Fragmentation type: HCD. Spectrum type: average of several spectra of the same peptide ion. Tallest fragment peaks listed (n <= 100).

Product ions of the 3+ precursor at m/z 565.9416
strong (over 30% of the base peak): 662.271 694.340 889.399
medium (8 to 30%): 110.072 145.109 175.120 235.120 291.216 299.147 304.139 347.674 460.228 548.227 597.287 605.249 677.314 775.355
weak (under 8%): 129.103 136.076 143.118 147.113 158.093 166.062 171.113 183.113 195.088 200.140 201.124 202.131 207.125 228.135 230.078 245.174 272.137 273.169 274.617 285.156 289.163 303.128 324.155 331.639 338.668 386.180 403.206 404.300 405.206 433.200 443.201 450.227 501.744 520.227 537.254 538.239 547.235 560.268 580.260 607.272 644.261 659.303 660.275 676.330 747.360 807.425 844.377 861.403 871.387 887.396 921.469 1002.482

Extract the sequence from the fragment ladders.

The uncharged mass of the precursor at m/z 565.9416 (3+) is 1694.803 Da.

The y ladder begins at 19.018 (water plus a proton) and is read from the C-terminus:
y1 175.120: +156.102 = R
y2 289.163: +114.043 = N
y3 403.206: +114.043 = N
y4 460.228: +57.022 = G
y5 597.287: +137.059 = H
y6 694.340: +97.053 = P
y7 807.425: +113.085 = L/I
y8 921.469: +114.044 = N
From: last y ion; to: whole peptide (MH+); difference: 774.34 = an unassigned stretch

b series, N-terminal residue first, counted from a proton (1.007):
b1 202.131: +201.124 = G with the terminal +144.10
b2 273.169: +71.038 = A
b ion 433.200: +160.031 = possibly C + G (order not shown)
b ion 548.227: +115.027 = D
b ion 605.249: +57.022 = G
b ion 662.271: +57.022 = G
b ion 775.355: +113.084 = L/I
b ion 889.399: +114.044 = N
b ion 1002.482: +113.083 = L/I

What the steps support is (+144.10)-GA[gap 160.031]DGGLNLPHGNNR; they leave the rest open. Read L as L or I.

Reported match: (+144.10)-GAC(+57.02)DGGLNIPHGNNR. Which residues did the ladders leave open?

C(+57.02) weighs 160.031, for the gap of 160.031.
Calculated mass 1694.803 Da; observed 1694.803 Da.

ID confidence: very high
Matched peaks: 694.340: y6, 662.271: b6, 889.399: b8, 460.228: y4, 299.147: y5²⁺, 548.227: b4, 775.355: b7, 347.674: y6²⁺, 597.287: y5, 110.072: imm(H), 235.120: PH internal, 175.120: y1, 145.109: whole tag, 677.314: y6-NH3, 605.249: b5, 747.360: a7, 433.200: b3, 228.135: LN internal, 289.163: y2, 200.140: LN-CO internal, 1002.482: b9, 921.469: y8, 272.137: y2-NH3, 273.169: b2, 861.403: a8, 207.125: PH-CO internal, 807.425: y7, 560.268: prec-NH3³⁺, 580.260: y5-NH3, 230.078: DGG internal, 405.206: a3, 443.201: y4-NH3, 644.261: b6-H2O, 202.131: b1, 520.227: a4, 403.206: y3, 158.093: y1-NH3, 143.118: GL-CO internal, 195.088: HG internal, 245.174: a2, 386.180: y3-NH3, 171.113: GL internal, 285.156: GLN internal, 871.387: b8-H2O